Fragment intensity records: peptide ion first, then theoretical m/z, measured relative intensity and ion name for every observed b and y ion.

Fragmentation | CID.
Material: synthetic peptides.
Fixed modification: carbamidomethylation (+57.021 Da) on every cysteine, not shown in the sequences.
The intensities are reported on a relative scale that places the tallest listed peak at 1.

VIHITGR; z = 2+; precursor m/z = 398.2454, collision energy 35
696.415,0.01[y6] 621.372,0.01[b6] 583.331,0.21[y5] 564.350,0.01[b5] 463.303,0.03[b4] 446.272,0.21[y4]
350.219,0.16[b3] 348.711,0.09[y6²⁺] 333.188,0.10[y3] 311.190,0.01[b6²⁺] 292.169,1.00[y5²⁺] 232.155,0.02[b4²⁺]
232.140,0.02[y2] 213.160,0.04[b2] 175.119,0.01[y1]

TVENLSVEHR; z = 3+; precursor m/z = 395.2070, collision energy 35
872.436,0.01[b8] 854.448,0.01[y7] 743.393,0.01[b7] 740.405,0.01[y6] 644.325,0.01[b6] 627.321,0.03[y5]
557.293,0.01[b5] 541.783,0.13[y9²⁺] 540.289,0.03[y4] 505.251,0.01[b9²⁺] 492.249,1.00[y8²⁺] 444.209,0.01[b4]
441.220,0.04[y3] 427.728,0.06[y7²⁺] 370.706,0.01[y6²⁺] 330.166,0.01[b3] 314.164,0.02[y5²⁺] 312.178,0.02[y2]
270.648,0.01[y4²⁺] 221.114,0.01[y3²⁺] 201.123,0.16[b2] 175.119,0.01[y1] 156.593,0.01[y2²⁺]

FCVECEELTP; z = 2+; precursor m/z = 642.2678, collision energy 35
1168.465,1.00[b9] 1136.460,0.02[y9] 1067.417,0.27[b8] 976.429,0.01[y8] 954.333,0.02[b7] 877.361,0.04[y7]
825.291,0.07[b6] 748.318,0.03[y6] 696.248,0.15[b5] 588.288,0.93[y5] 536.217,0.06[b4] 459.245,0.05[y4]
407.175,0.04[b3] 330.202,0.02[y3] 308.106,0.02[b2] 217.118,0.06[y2]

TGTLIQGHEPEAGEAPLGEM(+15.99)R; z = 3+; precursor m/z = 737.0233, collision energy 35
1701.844,0.01[b17] 1595.712,0.01[y15] 1491.707,0.08[b15] 1420.670,0.03[b14] 1401.631,0.01[y13] 1291.628,0.01[b13]
1272.589,0.01[y12] 1234.606,0.05[b12] 1175.536,0.01[y11] 1163.569,0.05[b11] 1046.494,0.03[y10] 1034.526,0.01[b10]
1025.997,0.01[y19²⁺] 1017.975,0.02[b20²⁺] 975.473,0.16[y18²⁺] 975.456,0.16[y9] 944.458,0.03[b19²⁺] 937.474,0.04[b9]
918.931,0.12[y17²⁺] 879.936,0.03[b18²⁺] 862.389,0.12[y16²⁺] 851.426,0.12[b17²⁺] 808.431,0.02[b8] 798.360,0.09[y15²⁺]
794.884,0.05[b16²⁺] 789.392,0.22[y7] 769.849,0.01[y14²⁺] 746.357,0.25[b15²⁺] 718.355,1.00[y6] 710.839,0.36[b14²⁺]
646.318,0.05[b13²⁺] 621.302,0.05[y5] 617.807,0.13[b12²⁺] 614.351,0.02[b6] 588.272,0.01[y11²⁺] 582.288,0.04[b11²⁺]
523.750,0.03[y10²⁺] 517.767,0.01[b10²⁺] 508.218,0.13[y4] 488.232,0.02[y9²⁺] 486.292,0.03[b5] 469.241,0.01[b9²⁺]
451.197,0.02[y3] 395.200,0.07[y7²⁺] 373.208,0.01[b4] 359.681,0.18[y6²⁺] 322.154,0.02[y2] 311.155,0.01[y5²⁺]
260.124,0.01[b3] 226.102,0.01[y3²⁺]

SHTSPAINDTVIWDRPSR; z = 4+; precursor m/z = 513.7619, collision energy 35
1123.538,0.01[b11] 1024.469,0.01[b10] 939.461,0.01[b17²⁺] 929.495,0.01[y7] 923.422,0.01[b9] 914.471,0.01[y16²⁺]
847.418,0.01[b15²⁺] 820.431,0.01[y14²⁺] 816.411,0.01[y6] 808.395,0.02[b8] 771.905,0.01[y13²⁺] 769.368,0.01[b14²⁺]
736.386,0.08[y12²⁺] 711.854,0.01[b13²⁺] 694.352,0.21[b7] 679.844,1.00[y11²⁺] 655.669,0.02[y17³⁺] 630.332,0.02[y5]
622.823,0.57[y10²⁺] 618.815,0.02[b12²⁺] 597.632,0.01[b16³⁺] 581.268,0.57[b6] 576.301,0.01[y15³⁺] 565.309,0.22[y9²⁺]
565.281,0.22[b15³⁺] 562.273,0.07[b11²⁺] 547.290,0.01[y14³⁺] 515.305,0.01[y4] 514.939,0.01[y13³⁺] 491.260,0.23[y12³⁺]
465.251,0.36[y7²⁺] 462.215,0.11[b9²⁺] 453.565,0.46[y11³⁺] 413.178,0.04[b4] 408.709,0.08[y6²⁺] 404.701,0.17[b8²⁺]
377.209,0.01[y9³⁺] 359.204,0.02[y3] 347.680,0.35[b7²⁺] 326.146,0.01[b3] 315.670,0.01[y5²⁺] 310.503,0.01[y7³⁺]
291.138,0.07[b6²⁺] 262.151,0.01[y2] 258.156,0.02[y4²⁺] 255.619,0.03[b5²⁺] 225.098,0.02[b2] 207.093,0.01[b4²⁺]
180.106,0.01[y3²⁺] 175.119,0.01[y1]

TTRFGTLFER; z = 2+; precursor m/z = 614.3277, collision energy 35
1126.600,0.01[y9] 1053.536,0.76[b9] 1025.553,0.16[y8] 924.494,0.32[b8] 869.452,1.00[y7] 777.425,0.32[b7]
722.383,0.50[y6] 665.362,0.15[y5] 664.341,0.07[b6] 564.314,0.27[y4] 563.294,0.04[b5] 527.272,0.02[b9²⁺]
506.272,0.05[b4] 451.230,0.14[y3] 435.229,0.03[y7²⁺] 389.216,0.01[b7²⁺] 361.695,0.02[y6²⁺] 359.204,0.20[b3]
333.184,0.01[y5²⁺] 332.674,0.01[b6²⁺] 304.162,0.05[y2] 282.150,0.01[b5²⁺] 203.103,0.04[b2] 175.119,0.13[y1]

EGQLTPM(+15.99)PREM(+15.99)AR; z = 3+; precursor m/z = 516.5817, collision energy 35
922.423,0.01[y7] 870.403,0.01[b8] 775.388,0.01[y6] 773.350,0.01[b7] 709.848,0.01[y12²⁺] 681.337,0.01[y11²⁺]
678.335,0.01[y5] 651.794,0.01[b11²⁺] 626.314,0.01[b6] 617.308,0.22[y10²⁺] 578.277,0.01[b10²⁺] 560.766,0.24[y9²⁺]
529.262,0.02[b5] 522.234,0.01[y4] 510.242,1.00[y8²⁺] 461.715,0.01[y7²⁺] 428.214,0.02[b4] 393.191,0.01[y3]
388.198,0.01[y6²⁺] 339.671,0.01[y5²⁺] 315.130,0.02[b3] 246.156,0.01[y2] 197.099,0.01[y3²⁺] 187.071,0.01[b2]
175.119,0.01[y1]

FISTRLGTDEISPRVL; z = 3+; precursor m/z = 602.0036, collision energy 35
1320.679,0.01[b12] 1233.647,0.01[b11] 1199.663,0.01[y11] 1120.563,0.03[b10] 1086.579,0.01[y10] 1029.557,0.01[y9]
991.521,0.01[b9] 928.510,0.01[y8] 876.494,0.01[b8] 836.954,0.10[b15²⁺] 828.968,0.05[y15²⁺] 813.483,0.02[y7]
787.420,0.02[b14²⁺] 775.446,0.02[b7] 772.426,1.00[y14²⁺] 728.910,0.05[y13²⁺] 718.425,0.03[b6] 709.370,0.01[b13²⁺]
684.440,0.09[y6] 678.386,0.03[y12²⁺] 660.843,0.11[b12²⁺] 617.327,0.07[b11²⁺] 605.341,0.01[b5] 600.335,0.01[y11²⁺]
571.356,0.25[y5] 560.785,0.08[b10²⁺] 515.282,0.03[y9²⁺] 496.264,0.04[b9²⁺] 484.324,0.15[y4] 449.239,0.01[b4]
438.751,0.01[b8²⁺] 407.245,0.01[y7²⁺] 388.227,0.01[b7²⁺] 387.271,0.01[y3] 348.192,0.01[b3] 303.174,0.01[b5²⁺]
286.182,0.01[y5²⁺] 261.160,0.06[b2] 242.666,0.01[y4²⁺] 231.170,0.01[y2] 194.139,0.01[y3²⁺]

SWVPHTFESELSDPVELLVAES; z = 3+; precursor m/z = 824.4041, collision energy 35
1313.616,0.04[b11] 1271.673,0.01[y12] 1200.532,0.11[b10] 1192.586,0.03[y21²⁺] 1158.589,0.05[y11] 1071.557,0.21[y10]
1071.489,0.21[b9] 1001.486,0.08[y18²⁺] 984.457,0.07[b8] 956.530,0.32[y9] 859.477,0.13[y8] 856.402,0.30[b15²⁺]
855.415,0.08[b7] 760.409,0.46[y7] 758.341,1.00[b13²⁺] 700.828,0.18[b12²⁺] 657.312,0.21[b11²⁺] 631.366,0.25[y6]
607.299,0.02[b5] 600.770,0.09[b10²⁺] 518.282,0.23[y5] 470.240,0.11[b4] 428.211,0.01[b7²⁺] 405.198,0.13[y4]
373.187,0.12[b3] 306.130,0.19[y3] 304.153,0.02[b5²⁺] 274.119,0.05[b2] 235.092,0.02[y2]